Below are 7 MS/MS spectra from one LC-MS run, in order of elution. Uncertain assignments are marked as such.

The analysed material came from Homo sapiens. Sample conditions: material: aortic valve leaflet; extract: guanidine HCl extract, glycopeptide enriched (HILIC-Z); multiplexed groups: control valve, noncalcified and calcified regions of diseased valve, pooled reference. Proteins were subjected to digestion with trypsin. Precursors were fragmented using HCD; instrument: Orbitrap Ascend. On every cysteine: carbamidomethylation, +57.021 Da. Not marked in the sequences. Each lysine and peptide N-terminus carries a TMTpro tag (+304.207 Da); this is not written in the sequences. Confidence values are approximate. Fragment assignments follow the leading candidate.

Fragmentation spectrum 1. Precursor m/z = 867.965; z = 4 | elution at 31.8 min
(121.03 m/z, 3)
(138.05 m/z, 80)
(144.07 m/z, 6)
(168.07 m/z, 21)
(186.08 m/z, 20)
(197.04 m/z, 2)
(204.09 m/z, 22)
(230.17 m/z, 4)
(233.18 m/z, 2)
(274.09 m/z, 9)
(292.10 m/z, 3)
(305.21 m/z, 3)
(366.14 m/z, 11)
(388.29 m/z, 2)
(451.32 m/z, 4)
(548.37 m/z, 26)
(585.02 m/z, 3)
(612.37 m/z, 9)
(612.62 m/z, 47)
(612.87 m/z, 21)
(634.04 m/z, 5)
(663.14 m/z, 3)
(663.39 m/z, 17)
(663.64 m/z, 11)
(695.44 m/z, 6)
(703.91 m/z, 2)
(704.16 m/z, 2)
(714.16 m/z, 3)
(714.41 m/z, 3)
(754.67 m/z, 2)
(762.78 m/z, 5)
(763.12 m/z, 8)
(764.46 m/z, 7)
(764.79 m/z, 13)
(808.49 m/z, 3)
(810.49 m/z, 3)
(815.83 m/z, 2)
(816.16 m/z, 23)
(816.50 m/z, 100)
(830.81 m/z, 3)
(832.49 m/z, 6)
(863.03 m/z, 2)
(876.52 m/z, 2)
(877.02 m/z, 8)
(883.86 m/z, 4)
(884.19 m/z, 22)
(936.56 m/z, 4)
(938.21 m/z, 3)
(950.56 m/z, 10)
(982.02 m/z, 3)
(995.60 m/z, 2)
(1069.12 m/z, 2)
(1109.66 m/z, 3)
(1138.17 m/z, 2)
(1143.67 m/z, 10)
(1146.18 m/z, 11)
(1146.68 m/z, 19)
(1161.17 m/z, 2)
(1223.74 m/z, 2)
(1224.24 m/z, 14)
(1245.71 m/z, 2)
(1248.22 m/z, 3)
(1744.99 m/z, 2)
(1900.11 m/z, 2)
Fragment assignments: y1+ +K at 451.32, y2+ +P at 548.37, y3+ +F at 695.44, y4+ +H at 832.49, b3+ +KEE at 995.60, b6++ +STK at 808.49, b7++ +H at 877.02, b7+++ at 585.02, b8+ +F at 1900.11, b8++ at 950.56, b8+++ at 634.04, HexNAc fragment at 138.05, HexNAc fragment at 144.07, HexNAc-2H2O at 168.07, HexNAc-H2O at 186.08, HexNAc at 204.09, NeuAc-H2O at 274.09, NeuAc at 292.10, HexHexNAc at 366.14, Y0++++ at 612.62, Y1++++ at 663.39, Y0+++ at 816.50, Y1+++ at 884.19, Y0++ at 1224.24, tag ion at 305.21, Y0++++ M+1 at 612.87, Y1++++ M+1 at 663.64
Suggested sequence: KEESTKHFPK with O-linked sugar of composition HexNAc2Hex2NeuAc1 (+1021.360 Da); the site is not settled [90%]

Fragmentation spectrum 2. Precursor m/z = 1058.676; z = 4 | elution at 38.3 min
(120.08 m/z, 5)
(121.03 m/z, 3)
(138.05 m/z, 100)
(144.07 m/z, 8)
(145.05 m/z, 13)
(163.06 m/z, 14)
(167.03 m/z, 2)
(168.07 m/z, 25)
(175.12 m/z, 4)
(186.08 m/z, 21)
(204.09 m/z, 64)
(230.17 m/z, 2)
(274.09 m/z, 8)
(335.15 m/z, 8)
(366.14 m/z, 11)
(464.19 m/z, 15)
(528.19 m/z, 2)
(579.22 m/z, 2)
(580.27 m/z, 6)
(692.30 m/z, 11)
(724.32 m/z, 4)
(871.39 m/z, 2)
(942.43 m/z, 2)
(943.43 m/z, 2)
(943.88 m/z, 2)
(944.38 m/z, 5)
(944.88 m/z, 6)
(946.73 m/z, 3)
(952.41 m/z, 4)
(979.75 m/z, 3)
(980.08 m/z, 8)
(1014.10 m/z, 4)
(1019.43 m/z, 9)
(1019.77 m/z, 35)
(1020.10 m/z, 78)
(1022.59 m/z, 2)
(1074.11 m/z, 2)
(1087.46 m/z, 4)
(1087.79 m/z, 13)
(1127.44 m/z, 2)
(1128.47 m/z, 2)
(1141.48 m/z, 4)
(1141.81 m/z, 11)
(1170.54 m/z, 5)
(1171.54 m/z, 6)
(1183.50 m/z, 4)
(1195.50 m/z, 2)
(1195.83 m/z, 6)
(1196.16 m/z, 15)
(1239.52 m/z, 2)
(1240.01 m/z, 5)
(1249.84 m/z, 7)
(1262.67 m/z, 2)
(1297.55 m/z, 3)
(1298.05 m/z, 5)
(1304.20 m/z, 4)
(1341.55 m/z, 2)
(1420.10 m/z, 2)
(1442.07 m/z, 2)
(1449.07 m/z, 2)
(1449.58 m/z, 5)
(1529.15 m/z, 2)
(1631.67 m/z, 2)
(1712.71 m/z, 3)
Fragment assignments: no ion series assigned
Suggested sequence: unidentified

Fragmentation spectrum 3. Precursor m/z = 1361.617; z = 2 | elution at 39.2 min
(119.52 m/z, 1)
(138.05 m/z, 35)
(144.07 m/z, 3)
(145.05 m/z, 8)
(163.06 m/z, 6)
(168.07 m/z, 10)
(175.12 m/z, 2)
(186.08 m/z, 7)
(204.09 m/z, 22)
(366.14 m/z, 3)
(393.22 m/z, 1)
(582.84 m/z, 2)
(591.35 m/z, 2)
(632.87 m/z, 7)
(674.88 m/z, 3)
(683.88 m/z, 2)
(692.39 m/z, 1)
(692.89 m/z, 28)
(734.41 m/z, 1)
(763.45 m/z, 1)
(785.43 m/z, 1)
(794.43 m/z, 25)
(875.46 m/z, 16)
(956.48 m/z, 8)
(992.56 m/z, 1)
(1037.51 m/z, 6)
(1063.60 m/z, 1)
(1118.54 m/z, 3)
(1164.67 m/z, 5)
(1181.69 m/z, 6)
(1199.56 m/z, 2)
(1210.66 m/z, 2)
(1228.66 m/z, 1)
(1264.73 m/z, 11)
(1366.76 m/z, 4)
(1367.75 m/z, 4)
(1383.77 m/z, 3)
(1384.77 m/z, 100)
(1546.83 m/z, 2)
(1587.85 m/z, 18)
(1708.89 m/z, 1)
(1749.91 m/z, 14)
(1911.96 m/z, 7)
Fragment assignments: y1+ +R at 175.12, y3+ +AF at 393.22, y7+ at 763.45, HexNAc fragment at 138.05, HexNAc fragment at 144.07, HexNAc-2H2O at 168.07, HexNAc-H2O at 186.08, HexNAc at 204.09, HexHexNAc at 366.14, Y0++ at 591.35, Y1++ at 692.89, Y2++ at 794.43, Y3++ at 875.46, Y4++ at 956.48, Y5++ at 1037.51, Y0+ at 1181.69, Y1+ at 1384.77, Y2+ at 1587.85, Y3+ at 1749.91, Y4+ at 1911.96
Suggested sequence: N(+1540.53)GTLVAFR [90%]

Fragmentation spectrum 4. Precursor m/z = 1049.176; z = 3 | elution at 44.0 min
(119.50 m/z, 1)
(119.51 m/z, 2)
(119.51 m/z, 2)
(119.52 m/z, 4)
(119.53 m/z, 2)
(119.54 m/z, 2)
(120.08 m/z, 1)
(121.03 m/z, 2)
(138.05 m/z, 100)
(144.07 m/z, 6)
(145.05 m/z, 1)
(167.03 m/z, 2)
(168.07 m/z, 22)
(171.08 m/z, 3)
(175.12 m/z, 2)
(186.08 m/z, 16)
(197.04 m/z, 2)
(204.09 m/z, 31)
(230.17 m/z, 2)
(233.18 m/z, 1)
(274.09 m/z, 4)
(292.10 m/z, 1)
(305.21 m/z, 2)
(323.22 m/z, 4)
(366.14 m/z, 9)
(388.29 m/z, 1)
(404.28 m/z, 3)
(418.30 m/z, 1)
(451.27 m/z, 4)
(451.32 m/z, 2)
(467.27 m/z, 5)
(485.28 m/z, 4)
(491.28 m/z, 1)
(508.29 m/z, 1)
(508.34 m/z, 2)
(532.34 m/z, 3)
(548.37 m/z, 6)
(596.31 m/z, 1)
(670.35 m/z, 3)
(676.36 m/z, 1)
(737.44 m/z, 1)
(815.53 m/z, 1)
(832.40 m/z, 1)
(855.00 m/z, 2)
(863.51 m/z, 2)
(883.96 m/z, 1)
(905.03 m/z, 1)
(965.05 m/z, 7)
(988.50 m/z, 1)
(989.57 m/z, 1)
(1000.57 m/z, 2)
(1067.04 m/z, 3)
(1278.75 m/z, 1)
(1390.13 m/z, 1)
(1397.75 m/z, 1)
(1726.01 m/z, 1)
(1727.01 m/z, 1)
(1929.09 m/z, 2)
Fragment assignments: y1+ +K at 451.32, y2+ +G at 508.34, y4+ +TQ at 737.44, b1+ +V at 404.28, b2+ +Q at 532.34, b6+ at 989.57, y6-NH3++ at 467.27, HexNAc fragment at 138.05, HexNAc fragment at 144.07, HexNAc-2H2O at 168.07, HexNAc-H2O at 186.08, HexNAc at 204.09, HexHexNAc at 366.14, Y0++ at 863.51, Y1++ at 965.05, Y0+ at 1726.01, Y1+ at 1929.09, immonium F at 120.08, tag ion at 305.21, Y0+ M+1 at 1727.01
Suggested sequence: VQPFNVTQGK carrying about 1419 Da of N-glycan of unsettled composition [90%]

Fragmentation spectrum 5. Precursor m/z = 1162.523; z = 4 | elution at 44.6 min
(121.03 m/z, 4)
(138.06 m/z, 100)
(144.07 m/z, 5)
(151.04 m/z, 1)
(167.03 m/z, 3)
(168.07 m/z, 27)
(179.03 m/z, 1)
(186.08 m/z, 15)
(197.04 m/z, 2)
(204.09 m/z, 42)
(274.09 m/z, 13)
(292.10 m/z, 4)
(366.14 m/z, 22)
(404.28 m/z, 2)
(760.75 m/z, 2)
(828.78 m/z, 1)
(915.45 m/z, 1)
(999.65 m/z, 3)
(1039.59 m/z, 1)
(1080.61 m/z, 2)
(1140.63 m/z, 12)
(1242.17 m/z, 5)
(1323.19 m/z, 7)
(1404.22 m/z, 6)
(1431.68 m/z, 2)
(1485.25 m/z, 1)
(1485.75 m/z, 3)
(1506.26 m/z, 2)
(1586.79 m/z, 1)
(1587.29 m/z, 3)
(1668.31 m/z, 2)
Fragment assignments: no ion series assigned
Suggested sequence: unknown

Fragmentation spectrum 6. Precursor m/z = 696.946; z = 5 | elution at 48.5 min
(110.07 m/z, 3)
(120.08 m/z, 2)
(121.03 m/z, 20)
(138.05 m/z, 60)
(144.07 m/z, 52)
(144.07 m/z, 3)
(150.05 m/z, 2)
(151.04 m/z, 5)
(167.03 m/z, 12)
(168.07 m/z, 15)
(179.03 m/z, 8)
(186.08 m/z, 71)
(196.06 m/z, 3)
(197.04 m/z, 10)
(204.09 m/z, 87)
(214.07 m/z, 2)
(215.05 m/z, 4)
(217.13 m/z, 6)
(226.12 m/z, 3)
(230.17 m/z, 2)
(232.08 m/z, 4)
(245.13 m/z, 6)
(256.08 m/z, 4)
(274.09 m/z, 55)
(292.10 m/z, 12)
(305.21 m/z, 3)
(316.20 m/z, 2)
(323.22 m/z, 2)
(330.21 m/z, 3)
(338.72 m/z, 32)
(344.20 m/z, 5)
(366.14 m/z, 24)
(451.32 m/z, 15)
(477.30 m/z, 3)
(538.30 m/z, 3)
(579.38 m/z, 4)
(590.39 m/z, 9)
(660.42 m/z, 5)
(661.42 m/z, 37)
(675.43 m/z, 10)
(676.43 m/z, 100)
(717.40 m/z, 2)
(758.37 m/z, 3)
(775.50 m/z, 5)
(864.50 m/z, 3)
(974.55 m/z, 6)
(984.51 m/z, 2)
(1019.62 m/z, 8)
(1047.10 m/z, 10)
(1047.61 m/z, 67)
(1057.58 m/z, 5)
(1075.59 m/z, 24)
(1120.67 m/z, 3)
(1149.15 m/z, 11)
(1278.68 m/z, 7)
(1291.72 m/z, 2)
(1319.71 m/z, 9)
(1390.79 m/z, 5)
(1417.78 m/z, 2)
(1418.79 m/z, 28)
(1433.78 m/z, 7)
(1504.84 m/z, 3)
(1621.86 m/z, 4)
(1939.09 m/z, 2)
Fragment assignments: y1+ +K at 451.32, y2+ +Q at 579.38, y3+ +P at 676.43, y3++ at 338.72, y4+ +V at 775.50, y6+ +PF at 1019.62, y7+ +T at 1120.67, y10+ +PSE at 1433.78, y10++ at 717.40, y11+ +A at 1504.84, b2+ +AT at 477.30, b3+ +L at 590.39, b4+ +A at 661.42, b7+ +PSE at 974.55, b8+ +T at 1075.59, b10+ +PF at 1319.71, b11+ +V at 1418.79, y3-NH3++ at 330.21, b8-H2O+ at 1057.58, a10+ at 1291.72, a11+ at 1390.79, HexNAc fragment at 138.05, HexNAc fragment at 144.07, HexNAc-2H2O at 168.07, HexNAc-H2O at 186.08, HexNAc at 204.09, NeuAc-H2O at 274.09, NeuAc at 292.10, HexHexNAc at 366.14, Y0++ at 1047.61, Y1++ at 1149.15, int. PF-CO at 217.13, int. PQ at 226.12, int. PF at 245.13, int. PFV at 344.20, immonium F at 120.08, tag ion at 305.21
Suggested sequence: ATLAPSETPFVPQK + O-linked sugar of composition HexNAc3Hex3NeuAc1 (+1386.492 Da) (site open) [90%]

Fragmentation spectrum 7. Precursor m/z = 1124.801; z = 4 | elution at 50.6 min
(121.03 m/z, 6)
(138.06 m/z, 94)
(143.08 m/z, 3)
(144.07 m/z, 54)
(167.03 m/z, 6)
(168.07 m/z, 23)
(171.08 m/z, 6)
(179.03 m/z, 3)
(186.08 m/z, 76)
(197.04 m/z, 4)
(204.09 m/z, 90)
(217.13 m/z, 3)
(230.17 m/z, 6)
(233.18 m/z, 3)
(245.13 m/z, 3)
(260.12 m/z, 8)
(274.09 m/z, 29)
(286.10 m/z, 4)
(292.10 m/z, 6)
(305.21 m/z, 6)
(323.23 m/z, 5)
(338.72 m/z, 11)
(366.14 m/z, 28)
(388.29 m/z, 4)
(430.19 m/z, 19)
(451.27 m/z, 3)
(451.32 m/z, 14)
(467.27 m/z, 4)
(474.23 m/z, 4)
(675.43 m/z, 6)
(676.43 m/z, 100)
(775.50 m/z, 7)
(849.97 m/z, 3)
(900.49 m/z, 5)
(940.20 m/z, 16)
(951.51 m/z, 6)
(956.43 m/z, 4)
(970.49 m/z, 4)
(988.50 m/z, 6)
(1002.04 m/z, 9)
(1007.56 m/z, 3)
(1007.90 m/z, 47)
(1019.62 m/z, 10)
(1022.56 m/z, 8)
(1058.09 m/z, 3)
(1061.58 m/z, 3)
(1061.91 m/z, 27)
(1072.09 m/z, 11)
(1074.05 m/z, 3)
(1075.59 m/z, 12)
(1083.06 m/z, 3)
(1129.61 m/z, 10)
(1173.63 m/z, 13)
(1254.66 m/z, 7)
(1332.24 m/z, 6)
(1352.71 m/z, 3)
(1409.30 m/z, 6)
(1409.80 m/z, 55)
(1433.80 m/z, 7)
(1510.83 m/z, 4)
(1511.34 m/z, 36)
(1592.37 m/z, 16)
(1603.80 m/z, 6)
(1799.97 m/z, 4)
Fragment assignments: no ion series assigned
Suggested sequence: no reliable match